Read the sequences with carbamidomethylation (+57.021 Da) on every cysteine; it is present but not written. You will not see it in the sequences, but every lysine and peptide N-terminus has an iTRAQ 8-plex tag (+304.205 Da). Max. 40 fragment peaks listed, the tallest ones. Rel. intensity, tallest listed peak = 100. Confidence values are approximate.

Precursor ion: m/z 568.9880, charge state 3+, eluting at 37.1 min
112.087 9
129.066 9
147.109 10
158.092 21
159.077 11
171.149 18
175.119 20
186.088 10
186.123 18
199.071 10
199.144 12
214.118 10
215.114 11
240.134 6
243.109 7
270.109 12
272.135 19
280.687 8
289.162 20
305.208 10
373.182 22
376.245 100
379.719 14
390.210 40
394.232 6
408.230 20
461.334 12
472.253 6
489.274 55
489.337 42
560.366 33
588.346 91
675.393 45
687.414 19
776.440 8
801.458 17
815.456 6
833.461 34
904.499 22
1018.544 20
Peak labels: {"112.087": "immonium R-NH3", "129.066": "internal GA", "158.092": "y(1)-NH3", "159.077": "internal TG", "171.149": "internal VV-CO", "175.119": "y(1)", "186.088": "internal AN", "186.123": "internal NV-CO", "199.144": "internal VV", "214.118": "internal NV", "215.114": "y(2)-NH3", "243.109": "internal GAN", "272.135": "y(3)-NH3", "289.162": "y(3)", "373.182": "y(4)-NH3", "376.245": "b(1)", "390.210": "y(4)", "461.334": "a(2)", "472.253": "y(5)-NH3", "489.274": "y(5)", "489.337": "b(2)", "560.366": "b(3)", "588.346": "y(6)", "675.393": "b(4)", "687.414": "y(7)", "776.440": "b(5)", "801.458": "y(8)", "815.456": "b(6)-H2O", "833.461": "b(6)", "904.499": "b(7)", "1018.544": "b(8)"}
Proposed peptide: AIADTGANVVVTGGR
Probability: 99%
Lower-ranked matches: none
PTMs: only the fixed ones | Elemental formula: C65[13C]7H125N22[15N]O24 | Precursor mass error: -3.0 ppm | Intensity explained: 89% | Bonds covered: 13 of 14 | Protein: T-complex protein 1 subunit theta (CCT8, A0A452F2N4) | Residues: 282-296 | Protein's organism: Capra hircus | Neutral mass: 1703.942 Da

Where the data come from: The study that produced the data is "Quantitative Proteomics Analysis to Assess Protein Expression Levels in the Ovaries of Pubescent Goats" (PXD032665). Taxonomy: Capra hircus. Sample conditions: strain: Anhui white goat; material: ovary; itraq mix: prepubertal and pubertal ovaries. Peptides were generated by digestion with trypsin. For these measurements the instrument was Q Exactive HF.